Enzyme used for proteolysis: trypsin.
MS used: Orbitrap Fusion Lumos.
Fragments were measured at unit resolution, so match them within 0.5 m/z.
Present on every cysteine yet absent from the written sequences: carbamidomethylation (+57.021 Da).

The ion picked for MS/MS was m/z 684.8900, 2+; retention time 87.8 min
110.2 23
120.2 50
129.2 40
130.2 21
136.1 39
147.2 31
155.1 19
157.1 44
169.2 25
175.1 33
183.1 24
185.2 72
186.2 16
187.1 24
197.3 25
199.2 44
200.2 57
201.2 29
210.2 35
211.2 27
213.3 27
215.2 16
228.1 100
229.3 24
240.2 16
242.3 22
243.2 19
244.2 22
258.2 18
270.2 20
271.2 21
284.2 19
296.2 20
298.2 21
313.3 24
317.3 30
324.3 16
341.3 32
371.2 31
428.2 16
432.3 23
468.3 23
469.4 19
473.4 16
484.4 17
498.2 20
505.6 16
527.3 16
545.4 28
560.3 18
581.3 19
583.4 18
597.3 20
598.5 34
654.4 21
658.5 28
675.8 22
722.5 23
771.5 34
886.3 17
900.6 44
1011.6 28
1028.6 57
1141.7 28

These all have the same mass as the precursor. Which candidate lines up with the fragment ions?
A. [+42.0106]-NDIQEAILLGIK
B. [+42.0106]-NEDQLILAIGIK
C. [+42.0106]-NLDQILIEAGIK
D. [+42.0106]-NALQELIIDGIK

D, which is [+42.0106]-NALQELIIDGIK. A count of matched b and y ions gives 3 for A, 4 for B, 4 for C and 14 for D.

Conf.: probable, 85%
Fragment matches: a(1) or y(1)-H2O (129.2) | y(1) (147.2) | b(1) (157.1) | a(2) (200.2) | b(2)-H2O (210.2) | b(2) (228.1) | y(2)-H2O (242.3) | a(3) (313.3) | y(3) (317.3) | b(3)-NH3 (324.3) | b(3) (341.3) | y(4) (432.3) | y(5) (545.4) | b(5)-NH3 (581.3) | b(5) (598.5) | y(6) (658.5) | y(7) (771.5) | y(8) (900.6) | y(9)-NH3 (1011.6) | y(9) (1028.6) | y(10) (1141.7)